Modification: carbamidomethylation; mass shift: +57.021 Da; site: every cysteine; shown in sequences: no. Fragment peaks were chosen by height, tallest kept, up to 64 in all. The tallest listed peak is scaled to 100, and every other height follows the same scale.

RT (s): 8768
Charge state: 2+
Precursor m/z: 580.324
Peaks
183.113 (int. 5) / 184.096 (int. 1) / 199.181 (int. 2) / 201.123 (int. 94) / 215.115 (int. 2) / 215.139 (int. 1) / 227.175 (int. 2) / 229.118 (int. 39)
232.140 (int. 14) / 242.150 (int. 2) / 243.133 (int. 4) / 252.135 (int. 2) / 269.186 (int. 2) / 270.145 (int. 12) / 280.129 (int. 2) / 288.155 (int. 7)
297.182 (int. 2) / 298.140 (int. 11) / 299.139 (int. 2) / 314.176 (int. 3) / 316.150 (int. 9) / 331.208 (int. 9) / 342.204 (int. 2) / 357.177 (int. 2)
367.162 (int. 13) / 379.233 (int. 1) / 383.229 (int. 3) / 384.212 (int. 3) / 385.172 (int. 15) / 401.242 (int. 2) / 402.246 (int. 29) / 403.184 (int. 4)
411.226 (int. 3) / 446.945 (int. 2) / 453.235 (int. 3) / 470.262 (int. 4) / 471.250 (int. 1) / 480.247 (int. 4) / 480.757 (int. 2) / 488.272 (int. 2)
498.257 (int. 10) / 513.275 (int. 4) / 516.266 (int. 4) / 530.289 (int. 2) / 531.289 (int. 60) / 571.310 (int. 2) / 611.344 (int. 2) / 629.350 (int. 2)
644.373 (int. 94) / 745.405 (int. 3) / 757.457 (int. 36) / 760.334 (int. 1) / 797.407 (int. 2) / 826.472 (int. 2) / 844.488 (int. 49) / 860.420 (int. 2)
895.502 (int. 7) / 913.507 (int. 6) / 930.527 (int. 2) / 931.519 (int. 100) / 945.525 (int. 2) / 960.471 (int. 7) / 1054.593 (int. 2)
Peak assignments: 931.519: y9, 201.123: a2, 644.373: y6, 531.289: y5, 844.488: y8, 229.118: b2, 757.457: y7, 402.246: y4, 385.172: b4-H2O, 232.140: y2, 298.140: b3-H2O, 498.257: b5-H2O, 331.208: y3, 316.150: b3, 288.155: a3, 913.507: y9-H2O, 403.184: b4, 243.133: int. LQ[Deamidated], 516.266: b5, 488.272: a5, 826.472: y8-H2O, 357.177: int. Q[Deamidated]AVG, 199.181: int. LL-CO, 571.310: prec-H2O++, 401.242: int. LSSL, 611.344: b6-H2O, 227.175: int. LL, 629.350: b6, 215.115: y2-NH3, 215.139: int. LQ[Deamidated]-CO, 379.233: y7++
Putative peptide: DLSSLLQ[Deamidated]AVGR
Confidence in the match: secure, 99%
Matched intensity: 85%; Cleavages seen: 8 of 10; Stretches of unproven order: D1-L2, G10-R11

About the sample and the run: Species: Homo sapiens. Recorded for this sample: run type: fraction series; material: cell lysate tryptic digest; method: 2D SCX-RP UHPLC-MS/MS, long gradients; fraction: SCX 10 mM salt step. Peptides were produced with trypsin as the protease. Ion dissociation was performed by HCD.